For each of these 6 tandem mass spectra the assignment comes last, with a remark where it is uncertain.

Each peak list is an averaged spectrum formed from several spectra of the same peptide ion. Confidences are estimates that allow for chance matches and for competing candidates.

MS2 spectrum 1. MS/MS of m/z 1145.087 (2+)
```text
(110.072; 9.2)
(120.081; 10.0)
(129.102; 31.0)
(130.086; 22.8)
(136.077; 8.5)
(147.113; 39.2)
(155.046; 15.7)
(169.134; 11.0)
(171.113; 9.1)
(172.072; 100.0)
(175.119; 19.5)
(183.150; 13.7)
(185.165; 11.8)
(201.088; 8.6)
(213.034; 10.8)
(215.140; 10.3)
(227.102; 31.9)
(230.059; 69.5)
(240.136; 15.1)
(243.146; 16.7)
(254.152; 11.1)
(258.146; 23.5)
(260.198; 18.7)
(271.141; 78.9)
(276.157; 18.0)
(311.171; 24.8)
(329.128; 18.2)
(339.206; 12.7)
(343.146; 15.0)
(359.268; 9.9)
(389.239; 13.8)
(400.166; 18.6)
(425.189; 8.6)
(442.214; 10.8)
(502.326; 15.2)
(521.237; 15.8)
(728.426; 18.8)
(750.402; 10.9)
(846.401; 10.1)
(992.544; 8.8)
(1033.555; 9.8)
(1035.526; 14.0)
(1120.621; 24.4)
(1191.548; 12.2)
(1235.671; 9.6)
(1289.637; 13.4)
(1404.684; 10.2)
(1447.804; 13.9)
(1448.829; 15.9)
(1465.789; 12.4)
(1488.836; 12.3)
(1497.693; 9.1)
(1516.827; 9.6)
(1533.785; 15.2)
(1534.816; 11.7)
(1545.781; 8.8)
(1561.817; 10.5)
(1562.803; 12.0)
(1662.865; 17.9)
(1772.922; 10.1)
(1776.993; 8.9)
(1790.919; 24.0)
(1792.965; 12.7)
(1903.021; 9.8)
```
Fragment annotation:
mz,ion
129.102,y1-18
130.086,y1-17
147.113,y1
155.046,b2-17
172.072,b2
243.146,a3
258.146,y2-18
271.141,b3
276.157,y2
389.239,y3
502.326,y4
728.426,y6
846.401,b8
1191.548,b11
1562.803,y14-18
1772.922,y16-18
1790.919,y16
Candidates: {"GNVIDPLDMVDGISLPELLEK + a sodium ion in place of a proton (+21.982 Da) (site open)": 0.99}

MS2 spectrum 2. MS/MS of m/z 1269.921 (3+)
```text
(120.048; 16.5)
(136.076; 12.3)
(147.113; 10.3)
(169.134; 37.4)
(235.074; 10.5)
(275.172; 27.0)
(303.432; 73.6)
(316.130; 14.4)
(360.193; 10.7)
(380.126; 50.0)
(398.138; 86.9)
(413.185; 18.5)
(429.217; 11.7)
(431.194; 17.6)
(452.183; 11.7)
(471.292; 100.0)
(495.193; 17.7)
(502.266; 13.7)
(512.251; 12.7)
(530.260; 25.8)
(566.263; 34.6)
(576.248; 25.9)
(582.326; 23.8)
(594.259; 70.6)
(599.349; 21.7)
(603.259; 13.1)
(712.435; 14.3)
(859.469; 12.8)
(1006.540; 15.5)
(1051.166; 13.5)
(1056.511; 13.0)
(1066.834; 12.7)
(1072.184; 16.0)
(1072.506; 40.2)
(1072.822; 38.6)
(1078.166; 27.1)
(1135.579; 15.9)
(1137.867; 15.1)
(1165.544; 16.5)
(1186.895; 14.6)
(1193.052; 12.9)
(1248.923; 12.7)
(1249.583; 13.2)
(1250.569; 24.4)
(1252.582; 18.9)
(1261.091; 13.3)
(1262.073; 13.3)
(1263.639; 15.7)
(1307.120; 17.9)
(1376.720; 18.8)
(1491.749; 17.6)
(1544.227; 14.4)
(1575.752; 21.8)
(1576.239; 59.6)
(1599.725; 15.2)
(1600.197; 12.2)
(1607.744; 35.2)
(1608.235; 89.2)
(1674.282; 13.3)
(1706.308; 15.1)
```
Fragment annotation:
mz,ion
136.076,imm. Y
147.113,y1
235.074,int SM[Oxidation]
275.172,y3
380.126,b3-18
398.138,b3
431.194,b4-64
471.292,y5
495.193,b4
530.260,b5-64
566.263,a5
576.248,b5-18
582.326,y6-17
594.259,b5
599.349,y6
603.259,int PMM[Oxidation]NI
712.435,y7
859.469,y8
1006.540,y9
1135.579,y10
1193.052,y22^2
1263.639,y11
1376.720,y12
1491.749,y13
1575.752,y29-64^2
1576.239,y29-64^2 isotope
1607.744,y29^2
1608.235,y29^2 isotope
Candidates: {"YSM[Oxidation]PVPMM[Oxidation]NIINGGEHADNNVDIQEFM[Oxidation]IQPVGAK": 0.50, "YSM[Oxidation]PVPM[Oxidation]MNIINGGEHADNNVDIQEFM[Oxidation]IQPVGAK": 0.35}
The peaks do not settle the modification site.

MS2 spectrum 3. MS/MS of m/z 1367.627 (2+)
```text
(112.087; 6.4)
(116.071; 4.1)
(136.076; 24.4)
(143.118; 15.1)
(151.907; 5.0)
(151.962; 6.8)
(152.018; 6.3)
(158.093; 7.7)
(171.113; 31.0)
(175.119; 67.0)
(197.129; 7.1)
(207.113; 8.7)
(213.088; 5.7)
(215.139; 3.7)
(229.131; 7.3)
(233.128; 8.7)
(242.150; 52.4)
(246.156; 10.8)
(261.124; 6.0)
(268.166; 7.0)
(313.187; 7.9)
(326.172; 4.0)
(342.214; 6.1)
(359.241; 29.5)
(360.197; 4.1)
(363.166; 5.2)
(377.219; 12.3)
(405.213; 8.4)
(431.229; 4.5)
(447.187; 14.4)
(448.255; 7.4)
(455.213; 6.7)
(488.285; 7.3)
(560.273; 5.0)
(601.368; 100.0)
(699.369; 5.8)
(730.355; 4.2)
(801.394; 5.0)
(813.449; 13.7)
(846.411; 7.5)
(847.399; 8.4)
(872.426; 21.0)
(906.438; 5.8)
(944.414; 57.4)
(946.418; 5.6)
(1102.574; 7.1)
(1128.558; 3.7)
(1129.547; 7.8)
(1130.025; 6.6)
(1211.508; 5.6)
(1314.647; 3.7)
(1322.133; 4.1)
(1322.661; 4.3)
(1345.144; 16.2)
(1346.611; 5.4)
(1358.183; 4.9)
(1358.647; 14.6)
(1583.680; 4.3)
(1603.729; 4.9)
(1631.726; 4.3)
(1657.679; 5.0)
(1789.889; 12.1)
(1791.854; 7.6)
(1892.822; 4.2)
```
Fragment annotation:
mz,ion
112.087,imm. R-17
136.076,imm. Y
143.118,a2
158.093,y1-17
171.113,b2
175.119,y1
213.088,int PD
229.131,y2-17
233.128,int PY-28
242.150,b3
246.156,y2
261.124,int PY
326.172,int PDL
342.214,y3-17
359.241,y3
377.219,a4
405.213,b4
455.213,int PDLE
488.285,y4
601.368,y5
699.369,y6-17
813.449,y7
1102.574,y10
Candidates: {"GLAYAPYAD[Phospho]LVWCETSTPDLELAR": 0.90}

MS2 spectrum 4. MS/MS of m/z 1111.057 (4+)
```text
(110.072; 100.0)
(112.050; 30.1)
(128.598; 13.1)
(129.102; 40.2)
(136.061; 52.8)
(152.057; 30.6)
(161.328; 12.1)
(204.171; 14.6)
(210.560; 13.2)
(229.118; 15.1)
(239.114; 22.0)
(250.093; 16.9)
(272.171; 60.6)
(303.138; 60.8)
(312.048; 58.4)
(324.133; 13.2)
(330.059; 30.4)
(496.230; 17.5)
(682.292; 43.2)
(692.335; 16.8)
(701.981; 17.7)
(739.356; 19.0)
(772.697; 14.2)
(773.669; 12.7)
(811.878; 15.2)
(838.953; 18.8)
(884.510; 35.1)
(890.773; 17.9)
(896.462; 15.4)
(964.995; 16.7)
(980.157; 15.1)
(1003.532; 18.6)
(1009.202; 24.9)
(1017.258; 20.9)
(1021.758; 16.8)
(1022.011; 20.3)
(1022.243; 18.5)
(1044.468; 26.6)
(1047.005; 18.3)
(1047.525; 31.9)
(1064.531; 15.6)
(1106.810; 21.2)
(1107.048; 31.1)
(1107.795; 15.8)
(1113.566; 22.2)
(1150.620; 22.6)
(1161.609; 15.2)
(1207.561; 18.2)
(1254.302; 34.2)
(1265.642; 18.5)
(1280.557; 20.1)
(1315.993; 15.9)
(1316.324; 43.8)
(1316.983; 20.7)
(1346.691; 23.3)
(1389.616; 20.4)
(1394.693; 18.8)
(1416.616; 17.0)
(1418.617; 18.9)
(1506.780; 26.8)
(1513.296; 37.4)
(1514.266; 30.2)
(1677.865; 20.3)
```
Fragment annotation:
mz,ion
110.072,imm. H
129.102,y1-18
324.133,int HGE
496.230,b4
682.292,b6
739.356,b20^3
884.510,y7
896.462,y15^2
964.995,y16^2
1009.202,y26^3
1064.531,y38^4
1106.810,p-17^4
1107.048,p-17^4 isotope
1113.566,y19^2
1150.620,y9
1161.609,y20-17^2
1207.561,b22^2
1265.642,y10
1315.993,y35^3
1316.324,y35^3 isotope
1346.691,y23^2
1394.693,y11
1416.616,b13
1513.296,y26^2
1677.865,y14
Candidates: {"WATHGEPSEVNAHPHVSEHIVVVHNGIIEN[Deamidated]HEPLREELK": 0.55, "WATHGEPSEVNAHPHVSEHIVVVHN[Deamidated]GIIENHEPLREELK": 0.30}
The peaks do not settle the modification site.

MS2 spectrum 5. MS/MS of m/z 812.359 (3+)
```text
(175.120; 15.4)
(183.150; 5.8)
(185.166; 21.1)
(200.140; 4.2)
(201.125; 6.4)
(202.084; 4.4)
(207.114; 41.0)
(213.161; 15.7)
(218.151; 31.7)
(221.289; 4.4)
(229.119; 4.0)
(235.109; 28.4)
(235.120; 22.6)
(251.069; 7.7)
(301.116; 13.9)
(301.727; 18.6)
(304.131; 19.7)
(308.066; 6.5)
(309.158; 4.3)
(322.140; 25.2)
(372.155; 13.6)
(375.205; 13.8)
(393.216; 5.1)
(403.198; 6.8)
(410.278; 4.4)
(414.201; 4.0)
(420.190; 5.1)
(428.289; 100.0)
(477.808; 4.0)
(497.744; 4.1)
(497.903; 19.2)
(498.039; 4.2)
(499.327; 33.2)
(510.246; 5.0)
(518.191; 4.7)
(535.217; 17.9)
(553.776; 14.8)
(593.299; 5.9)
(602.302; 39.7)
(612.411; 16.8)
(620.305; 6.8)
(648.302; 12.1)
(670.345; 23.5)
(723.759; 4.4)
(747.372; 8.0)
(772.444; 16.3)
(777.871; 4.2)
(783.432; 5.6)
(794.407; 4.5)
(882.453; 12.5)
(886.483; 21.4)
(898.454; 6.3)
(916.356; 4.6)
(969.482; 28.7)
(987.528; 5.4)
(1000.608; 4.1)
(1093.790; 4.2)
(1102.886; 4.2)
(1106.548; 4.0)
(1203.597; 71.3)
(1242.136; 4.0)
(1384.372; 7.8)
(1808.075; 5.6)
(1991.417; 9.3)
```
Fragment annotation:
mz,ion
185.166,int IV-28
200.140,y2-18
201.125,y2-17
207.114,a2
213.161,int IV
218.151,y2
229.119,int DI
235.109,b2
301.116,int GQD
372.155,int AGQD
410.278,y4-18
414.201,int GQDI
420.190,b4
428.289,y4
499.327,y5
518.191,b5-17
535.217,b5
612.411,y6
620.305,a6
648.302,b6
747.372,b7
772.444,y7
886.483,y8
987.528,y9
Candidates: {"YAGQDIVSN[Deamidated]ASC[Carbamidomethyl]T[Phospho]TNC[Carbamidomethyl]LAPLAK": 0.95}

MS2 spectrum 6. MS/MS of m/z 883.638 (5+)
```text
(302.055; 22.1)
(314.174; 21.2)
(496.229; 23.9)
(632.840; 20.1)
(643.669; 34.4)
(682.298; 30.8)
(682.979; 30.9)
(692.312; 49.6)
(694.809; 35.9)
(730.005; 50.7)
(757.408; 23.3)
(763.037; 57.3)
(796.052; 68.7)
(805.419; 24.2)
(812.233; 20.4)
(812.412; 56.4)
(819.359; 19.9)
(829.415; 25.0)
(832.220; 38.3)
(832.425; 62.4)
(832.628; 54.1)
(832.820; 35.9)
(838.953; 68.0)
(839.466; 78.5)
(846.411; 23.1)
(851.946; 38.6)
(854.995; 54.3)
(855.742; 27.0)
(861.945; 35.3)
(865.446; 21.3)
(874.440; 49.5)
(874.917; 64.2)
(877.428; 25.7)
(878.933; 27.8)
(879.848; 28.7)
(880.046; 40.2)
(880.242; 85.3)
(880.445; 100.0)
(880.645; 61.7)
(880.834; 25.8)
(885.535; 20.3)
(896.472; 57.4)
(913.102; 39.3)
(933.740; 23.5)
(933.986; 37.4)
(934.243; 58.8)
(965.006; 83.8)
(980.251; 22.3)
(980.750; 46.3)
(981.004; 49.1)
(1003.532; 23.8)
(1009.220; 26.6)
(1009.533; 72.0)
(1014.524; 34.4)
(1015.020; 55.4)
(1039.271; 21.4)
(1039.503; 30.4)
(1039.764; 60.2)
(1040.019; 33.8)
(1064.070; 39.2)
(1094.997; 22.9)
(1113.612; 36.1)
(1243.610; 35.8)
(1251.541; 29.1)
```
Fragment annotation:
mz,ion
496.229,b4
632.840,y10^2
643.669,y16^3
682.298,b6
829.415,b23^3
832.220,y37^5
832.425,y37^5 isotope
832.628,y37^5 2nd isotope
832.820,y37^5 3rd isotope
838.953,y14^2
839.466,y14^2 isotope
880.046,p-18^5
880.242,p-17^5
880.445,p-17^5 isotope
880.645,p-17^5 2nd isotope
880.834,p-17^5 3rd isotope
896.472,y15^2
965.006,y16^2
1009.220,y26^3
1014.524,y17^2
1015.020,y17^2 isotope
1064.070,y18^2
1094.997,b20^2
1113.612,y19^2
1243.610,b23^2
Candidates: {"WATHGEPSEAN[Deamidated]AHPHVSEHIVVVHN[Deamidated]GIIENHEPLREELK": 0.90}

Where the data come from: Species sampled: Escherichia coli. Acquired with HCD fragmentation.